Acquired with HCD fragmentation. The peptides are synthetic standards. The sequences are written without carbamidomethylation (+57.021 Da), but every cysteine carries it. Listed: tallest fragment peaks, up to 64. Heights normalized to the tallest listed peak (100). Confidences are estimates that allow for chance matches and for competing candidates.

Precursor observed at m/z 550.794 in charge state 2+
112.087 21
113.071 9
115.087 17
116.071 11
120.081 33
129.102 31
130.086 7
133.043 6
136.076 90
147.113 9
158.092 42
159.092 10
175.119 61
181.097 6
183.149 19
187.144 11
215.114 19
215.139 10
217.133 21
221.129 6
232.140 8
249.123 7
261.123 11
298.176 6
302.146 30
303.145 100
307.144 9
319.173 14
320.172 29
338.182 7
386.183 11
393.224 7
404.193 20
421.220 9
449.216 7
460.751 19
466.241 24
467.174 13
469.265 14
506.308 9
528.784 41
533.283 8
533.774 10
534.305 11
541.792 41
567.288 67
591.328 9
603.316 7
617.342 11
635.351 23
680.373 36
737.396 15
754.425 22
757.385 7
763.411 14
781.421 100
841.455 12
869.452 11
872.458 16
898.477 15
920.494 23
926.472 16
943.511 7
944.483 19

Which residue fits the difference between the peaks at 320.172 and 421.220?
The distance between the peaks is 101.048, which fits the residue mass of threonine (T), 101.048.

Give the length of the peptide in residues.
9 residues long.

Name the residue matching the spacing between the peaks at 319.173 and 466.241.
Gap of 147.068 observed, consistent with residue mass 147.068 for phenylalanine (F).

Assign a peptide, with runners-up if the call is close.
YRTITFSGR
Confidence: very high, 99%

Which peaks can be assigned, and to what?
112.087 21 immonium R-NH3
113.071 9 none
115.087 17 none
116.071 11 none
120.081 33 immonium F
129.102 31 none
130.086 7 none
133.043 6 none
136.076 90 immonium Y
147.113 9 none
158.092 42 y1-NH3+
159.092 10 none
175.119 61 y1+
181.097 6 none
183.149 19 none
187.144 11 internal TI-CO
215.114 19 y2-NH3+
215.139 10 internal TI
217.133 21 none
221.129 6 internal TF-CO
232.140 8 y2+
249.123 7 internal TF
261.123 11 none
298.176 6 none
302.146 30 y3-NH3+
303.145 100 b2-NH3+
307.144 9 none
319.173 14 y3+
320.172 29 b2+
338.182 7 none
386.183 11 none
393.224 7 a3+
404.193 20 b3-NH3+
421.220 9 b3+
449.216 7 y4-NH3+
460.751 19 y8-NH3++
466.241 24 y4+
467.174 13 none
469.265 14 y8++
506.308 9 a4+
528.784 41 none
533.283 8 none
533.774 10 none
534.305 11 b4+
541.792 41 precursor-H2O++
567.288 67 y5+
591.328 9 none
603.316 7 none
617.342 11 b5-H2O+
635.351 23 b5+
680.373 36 y6+
737.396 15 none
754.425 22 none
757.385 7 none
763.411 14 y7-H2O+
781.421 100 y7+
841.455 12 a7+
869.452 11 b7+
872.458 16 none
898.477 15 a8+
920.494 23 y8-NH3+
926.472 16 b8+
943.511 7 none
944.483 19 none

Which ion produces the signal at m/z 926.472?
Peak at m/z 926.472, assigned b8+: the first 8 residues (YRTITFSG), charge 1+.

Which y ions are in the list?
y1, y2, y3, y4, y5, y6, y7 and y8.